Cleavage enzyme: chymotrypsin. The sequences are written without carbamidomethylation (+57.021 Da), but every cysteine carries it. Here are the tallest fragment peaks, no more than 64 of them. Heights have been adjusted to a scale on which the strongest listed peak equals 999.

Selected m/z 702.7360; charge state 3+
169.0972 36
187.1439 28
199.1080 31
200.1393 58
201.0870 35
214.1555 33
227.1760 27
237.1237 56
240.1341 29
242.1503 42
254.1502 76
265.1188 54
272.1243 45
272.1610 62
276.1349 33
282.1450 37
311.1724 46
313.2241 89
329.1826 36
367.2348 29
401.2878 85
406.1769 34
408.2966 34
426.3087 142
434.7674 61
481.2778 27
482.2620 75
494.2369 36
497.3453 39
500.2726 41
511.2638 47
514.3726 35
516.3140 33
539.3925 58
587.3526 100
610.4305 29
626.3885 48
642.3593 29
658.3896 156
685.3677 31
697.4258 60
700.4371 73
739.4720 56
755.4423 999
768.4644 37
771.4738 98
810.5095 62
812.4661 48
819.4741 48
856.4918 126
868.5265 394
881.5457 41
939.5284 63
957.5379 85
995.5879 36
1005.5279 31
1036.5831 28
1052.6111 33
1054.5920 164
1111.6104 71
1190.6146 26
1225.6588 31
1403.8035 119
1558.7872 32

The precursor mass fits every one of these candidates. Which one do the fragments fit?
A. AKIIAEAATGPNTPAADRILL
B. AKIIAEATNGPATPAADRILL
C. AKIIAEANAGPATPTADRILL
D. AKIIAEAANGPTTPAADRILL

Answer: D
Series b and y, matched ions: 12 for A, 11 for B, 10 for C and 14 for D.

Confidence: very high, 99%
Fragment matches:
mz,ion
514.3726,y4
700.4371,y6 +AD
771.4738,y7 +A
868.5265,y8 +P
434.7674,y8++
200.1393,b2 +AK
313.2241,b3 +I
426.3087,b4 +I
497.3453,b5 +A
626.3885,b6 +E
697.4258,b7 +A
768.4644,b8 +A
939.5284,b10 +NG
1036.5831,b11 +P
227.1760,y2-H2O
1052.6111,y10-H2O
408.2966,b4-H2O
240.1341,internal-PAA
272.1243,internal-AEA
511.2638,internal-PAADR